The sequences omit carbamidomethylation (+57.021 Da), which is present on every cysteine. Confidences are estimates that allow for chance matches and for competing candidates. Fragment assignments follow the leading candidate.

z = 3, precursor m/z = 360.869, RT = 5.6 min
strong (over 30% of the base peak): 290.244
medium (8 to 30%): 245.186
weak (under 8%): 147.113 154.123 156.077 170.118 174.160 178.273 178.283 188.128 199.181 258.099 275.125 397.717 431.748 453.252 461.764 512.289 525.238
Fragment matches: 147.11: y1, 453.25: y7-NH3^2, 461.76: y7^2, 512.29: y8^2
Putative peptide: GTVRYSRNK
Confidence: 90%
Next best: none close
PTMs: none | Formula: C45H77N17O14 | Calculated mass: 1079.5836 Da | Cleavages seen: 3 of 8 | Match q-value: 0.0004 | Observed mass: 1079.585 Da | Residues whose order the peaks leave open: V3-N8

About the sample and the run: The study's record names Homo sapiens and Mus musculus. The sample: genotype: JMJD5 wild type. The sample was digested using trypsin. Fragment spectra were generated by HCD and measured on Orbitrap Fusion Lumos.